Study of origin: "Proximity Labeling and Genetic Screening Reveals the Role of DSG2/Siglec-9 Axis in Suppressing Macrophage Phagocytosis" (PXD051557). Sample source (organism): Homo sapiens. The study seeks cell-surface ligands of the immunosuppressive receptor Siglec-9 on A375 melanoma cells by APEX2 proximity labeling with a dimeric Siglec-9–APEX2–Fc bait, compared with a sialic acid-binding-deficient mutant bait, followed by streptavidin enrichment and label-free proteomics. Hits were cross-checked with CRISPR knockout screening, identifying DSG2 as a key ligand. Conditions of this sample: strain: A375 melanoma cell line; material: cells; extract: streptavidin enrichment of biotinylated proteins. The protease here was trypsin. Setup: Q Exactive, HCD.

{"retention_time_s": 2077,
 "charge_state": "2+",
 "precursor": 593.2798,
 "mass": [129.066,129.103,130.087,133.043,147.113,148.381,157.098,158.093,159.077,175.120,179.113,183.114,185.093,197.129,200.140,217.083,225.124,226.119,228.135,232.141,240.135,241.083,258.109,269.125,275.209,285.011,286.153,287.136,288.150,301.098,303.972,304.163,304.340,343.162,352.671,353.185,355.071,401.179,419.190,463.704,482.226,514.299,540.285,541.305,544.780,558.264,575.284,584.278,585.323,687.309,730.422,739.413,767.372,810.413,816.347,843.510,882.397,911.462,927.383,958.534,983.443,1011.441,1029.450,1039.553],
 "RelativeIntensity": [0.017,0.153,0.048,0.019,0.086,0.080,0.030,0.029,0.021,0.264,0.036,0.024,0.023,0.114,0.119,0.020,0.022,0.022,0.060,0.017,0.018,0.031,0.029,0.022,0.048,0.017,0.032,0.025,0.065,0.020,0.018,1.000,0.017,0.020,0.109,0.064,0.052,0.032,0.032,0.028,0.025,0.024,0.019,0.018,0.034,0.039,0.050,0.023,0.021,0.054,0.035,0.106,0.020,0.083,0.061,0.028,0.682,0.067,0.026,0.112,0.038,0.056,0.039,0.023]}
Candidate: (-17.03)-QIQEERDER
Certainty: 99%
Theoretical neutral mass: 1184.5422 Da
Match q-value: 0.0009
From protein: U2 snRNP-associated SURP motif-containing protein (U2SURP, O15042)
Residues: 213-221
Explained peaks: 304.163 (y2+), 882.397 (b7+), 175.120 (y1+), 197.129 (a2+), 352.671 (y5++), 288.150 (y4++), 353.185 (b3+), 816.347 (y6-NH3+), 1011.441 (b8+), 687.309 (y5-NH3+), 558.264 (y4-NH3+), 983.443 (a8+), 419.190 (y3+), 401.179 (y3-H2O+), 286.153 (y2-H2O+), 158.093 (y1-NH3+), 258.109 (int. QE), 287.136 (y2-NH3+), 482.226 (b4+), 584.278 (precursor-H2O++), 225.124 (b2+), 767.372 (b6+)